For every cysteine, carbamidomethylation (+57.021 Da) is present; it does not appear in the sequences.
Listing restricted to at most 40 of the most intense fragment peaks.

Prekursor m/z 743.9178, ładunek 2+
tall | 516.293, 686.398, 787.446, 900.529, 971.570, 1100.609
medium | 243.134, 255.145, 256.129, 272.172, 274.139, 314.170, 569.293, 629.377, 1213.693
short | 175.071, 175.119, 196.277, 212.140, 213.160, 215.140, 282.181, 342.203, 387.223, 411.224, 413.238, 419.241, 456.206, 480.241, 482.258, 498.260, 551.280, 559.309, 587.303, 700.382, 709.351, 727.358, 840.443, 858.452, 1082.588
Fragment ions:
mz,ion
175.12,y1 +R
272.17,y2 +P
419.24,y3 +F
516.29,y4 +P
629.38,y5 +I
686.40,y6 +G
787.45,y7 +T
900.53,y8 +I
971.57,y9 +A
1100.61,y10 +E
1213.69,y11 +L
175.07,b2 +SS
274.14,b3 +V
387.22,b4 +L
587.30,b6 +EA
700.38,b7 +I
858.45,b9 +TG
255.15,y2-NH3
1082.59,y10-H2O
256.13,b3-H2O
498.26,b5-H2O
569.29,b6-H2O
840.44,b9-H2O
559.31,a6
213.16,int(VL)
215.14,int(IT)
243.13,int(LE)
314.17,int(LEA)
342.20,int(VLE)
413.24,int(VLEA)
Proposed sequence: SSVLEAITGIPFPR (near certain)
Mass error: +1.3 ppm | Share of listed intensity explained: 95% | Backbone bonds with an ion: 12 of 13 | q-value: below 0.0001 | Protein: Uncharacterized protein (SMACR_01469, A0A8S8ZTA1) | Location: 52-65 | Observed mass: 1485.821 Da | Order taken from the database: none

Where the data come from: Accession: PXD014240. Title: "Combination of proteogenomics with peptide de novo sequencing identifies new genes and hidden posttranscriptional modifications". The material is from Sordaria macrospora. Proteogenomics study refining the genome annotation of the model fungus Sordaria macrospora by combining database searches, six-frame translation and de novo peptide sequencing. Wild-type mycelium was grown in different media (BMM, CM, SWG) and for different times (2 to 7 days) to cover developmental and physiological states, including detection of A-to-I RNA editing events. Experimental condition: strain: R19027 (wild type); genotype: wild type; genome: PRJNA391581; material: mycelium; time: 7 days; medium: BMM liquid medium; method: trypsin digestion, pH 8. The protease here was trypsin.